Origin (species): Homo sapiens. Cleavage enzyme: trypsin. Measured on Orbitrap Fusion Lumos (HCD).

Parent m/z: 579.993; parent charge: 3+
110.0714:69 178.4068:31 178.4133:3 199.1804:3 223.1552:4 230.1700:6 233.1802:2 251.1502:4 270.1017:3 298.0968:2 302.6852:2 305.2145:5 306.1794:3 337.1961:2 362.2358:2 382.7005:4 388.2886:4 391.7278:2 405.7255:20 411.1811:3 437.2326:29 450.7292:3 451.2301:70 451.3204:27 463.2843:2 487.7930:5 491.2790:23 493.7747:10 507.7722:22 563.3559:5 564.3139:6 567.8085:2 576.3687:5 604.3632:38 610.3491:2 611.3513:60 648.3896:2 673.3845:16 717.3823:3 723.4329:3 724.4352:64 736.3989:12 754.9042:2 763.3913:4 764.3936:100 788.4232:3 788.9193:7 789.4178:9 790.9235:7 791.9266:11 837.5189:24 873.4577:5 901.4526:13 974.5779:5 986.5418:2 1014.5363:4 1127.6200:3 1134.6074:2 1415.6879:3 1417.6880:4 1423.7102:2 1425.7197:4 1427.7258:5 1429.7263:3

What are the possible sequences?
  [+304.2071]-GEIC[+57.0215]HLLC[+57.0215]K[+304.2071] (very strong, 99%)

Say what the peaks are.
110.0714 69 immonium H
178.4068 31 ?
178.4133 3 ?
199.1804 3 ?
223.1552 4 internal HL-CO
230.1700 6 ?
233.1802 2 ?
251.1502 4 internal HL
270.1017 3 internal C[+57.0215]H-CO
298.0968 2 internal C[+57.0215]H
302.6852 2 ?
305.2145 5 tag ion
306.1794 3 y(2)++
337.1961 2 ?
362.2358 2 b(1)
382.7005 4 ?
388.2886 4 ?
391.7278 2 ?
405.7255 20 ?
411.1811 3 internal IC[+57.0215]H
437.2326 29 ?
450.7292 3 ?
451.2301 70 b(5)++
451.3204 27 y(1)
463.2843 2 a(2)
487.7930 5 y(5)++
491.2790 23 b(2)
493.7747 10 ?
507.7722 22 b(6)++
563.3559 5 ?
564.3139 6 b(7)++
567.8085 2 y(6)++
576.3687 5 a(3)
604.3632 38 b(3)
610.3491 2 ?
611.3513 60 y(2)
648.3896 2 ?
673.3845 16 ?
717.3823 3 ?
723.4329 3 ?
724.4352 64 y(3)
736.3989 12 a(4)
754.9042 2 ?
763.3913 4 ?
764.3936 100 b(4)
788.4232 3 ?
788.9193 7 ?
789.4178 9 ?
790.9235 7 ?
791.9266 11 ?
837.5189 24 y(4)
873.4577 5 a(5)
901.4526 13 b(5)
974.5779 5 y(5)
986.5418 2 a(6)
1014.5363 4 b(6)
1127.6200 3 b(7)
1134.6074 2 y(6)
1415.6879 3 ?
1417.6880 4 ?
1423.7102 2 ?
1425.7197 4 ?
1427.7258 5 ?
1429.7263 3 ?

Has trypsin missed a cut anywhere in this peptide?
No missed sites.

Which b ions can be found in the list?
b1, b2, b3, b4, b5, b6 and b7.

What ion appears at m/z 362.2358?
Assignment for m/z 362.2358: b(1), i.e. the first residue (G), charge 1+.